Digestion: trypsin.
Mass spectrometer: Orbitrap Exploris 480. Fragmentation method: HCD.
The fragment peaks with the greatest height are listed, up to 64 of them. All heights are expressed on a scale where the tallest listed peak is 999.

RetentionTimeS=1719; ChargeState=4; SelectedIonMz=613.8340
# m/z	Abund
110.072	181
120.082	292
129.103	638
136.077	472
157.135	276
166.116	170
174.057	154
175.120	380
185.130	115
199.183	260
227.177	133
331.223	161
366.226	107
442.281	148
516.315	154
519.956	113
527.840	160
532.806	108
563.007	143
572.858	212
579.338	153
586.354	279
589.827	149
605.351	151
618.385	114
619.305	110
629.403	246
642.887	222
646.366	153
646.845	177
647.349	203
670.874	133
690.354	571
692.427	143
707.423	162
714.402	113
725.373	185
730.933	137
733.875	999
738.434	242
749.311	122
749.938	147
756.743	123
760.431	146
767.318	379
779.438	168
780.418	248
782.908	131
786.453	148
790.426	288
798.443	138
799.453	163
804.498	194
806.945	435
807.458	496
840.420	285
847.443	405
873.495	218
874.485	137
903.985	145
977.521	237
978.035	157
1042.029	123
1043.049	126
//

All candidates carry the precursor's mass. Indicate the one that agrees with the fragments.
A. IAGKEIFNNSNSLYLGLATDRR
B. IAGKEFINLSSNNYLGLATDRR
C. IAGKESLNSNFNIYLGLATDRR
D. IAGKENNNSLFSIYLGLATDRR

B, i.e. IAGKEFINLSSNNYLGLATDRR. Matched b and y ions stand at 12 for A, 18 for B, 10 for C and 9 for D.

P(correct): 99%
Interpreted peaks: {"175.12": "y_1", "331.22": "y_2", "166.12": "y_2^2", "532.81": "y_9^2", "589.83": "y_10^2", "646.85": "y_11^2", "690.35": "y_12^2", "733.88": "y_13^2", "790.43": "y_14^2", "847.44": "y_15^2", "903.99": "y_16^2", "977.52": "y_17^2", "1042.03": "y_18^2", "756.74": "y_20^3", "780.42": "y_21^3", "185.13": "b_2", "646.37": "b_6", "873.50": "b_8", "714.40": "y_6-NH3", "725.37": "y_13-NH3^2", "157.14": "a_2", "120.08": "imm. F", "136.08": "imm. Y", "647.35": "y_11^2 M+1"}